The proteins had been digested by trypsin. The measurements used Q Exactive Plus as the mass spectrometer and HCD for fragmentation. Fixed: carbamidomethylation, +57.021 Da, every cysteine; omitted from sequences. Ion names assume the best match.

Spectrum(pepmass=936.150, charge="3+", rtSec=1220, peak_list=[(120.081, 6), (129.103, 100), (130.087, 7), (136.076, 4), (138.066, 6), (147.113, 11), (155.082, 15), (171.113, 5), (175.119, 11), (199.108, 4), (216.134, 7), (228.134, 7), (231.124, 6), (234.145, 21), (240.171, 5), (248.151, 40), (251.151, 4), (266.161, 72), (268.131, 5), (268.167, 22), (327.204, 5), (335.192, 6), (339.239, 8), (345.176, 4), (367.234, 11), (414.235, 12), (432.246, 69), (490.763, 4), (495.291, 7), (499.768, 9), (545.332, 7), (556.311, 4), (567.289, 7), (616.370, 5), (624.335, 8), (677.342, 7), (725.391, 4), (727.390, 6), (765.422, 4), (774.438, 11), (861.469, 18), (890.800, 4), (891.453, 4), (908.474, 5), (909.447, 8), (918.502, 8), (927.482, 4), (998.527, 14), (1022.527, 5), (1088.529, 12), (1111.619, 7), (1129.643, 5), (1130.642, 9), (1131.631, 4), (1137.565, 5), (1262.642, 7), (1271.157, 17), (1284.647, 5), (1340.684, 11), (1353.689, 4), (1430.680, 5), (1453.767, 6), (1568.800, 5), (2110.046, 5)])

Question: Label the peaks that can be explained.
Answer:
* 129.10 = y1-H2O
* 266.16 = b2
* 432.25 = y4
* 248.15 = b2-H2O
* 268.17 = internal PGI
* 234.15 = y2
* 861.47 = y9
* 1271.16 = y25(2+)
* 155.08 = internal PG
* 998.53 = y10
* 414.24 = y4-H2O
* 147.11 = y1
* 1340.68 = y14
* 774.44 = y8
* 367.23 = internal PGIV
* 499.77 = y10(2+)
* 624.34 = internal PGIVQE
* 545.33 = y5
* 130.09 = y1-NH3
* 216.13 = y2-H2O
* 1262.64 = y25-NH3(2+)
* 1111.62 = y11
* 677.34 = b12(2+)
* 495.29 = internal PGIVQ
* 228.13 = internal VQ
* 120.08 = immonium F
* 727.39 = y15(2+)
* 335.19 = y3
* 1453.77 = y15
* 171.11 = internal GI
* 1568.80 = y16
* 1137.57 = y22(2+)
* 616.37 = y6
* 251.15 = internal IH
* 1353.69 = b12
* 199.11 = internal PT
* 490.76 = y10-H2O(2+)
* 556.31 = y11(2+)

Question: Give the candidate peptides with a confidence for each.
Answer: HKPGIVQETTFDLGGDIHSGTALPTSK (near certain, 99%)

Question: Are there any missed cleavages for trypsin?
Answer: The peptide contains none.

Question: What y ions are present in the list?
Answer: y1, y2, y3, y4, y5, y6, y8, y9, y10, y11, y14, y15, y16, y22 and y25.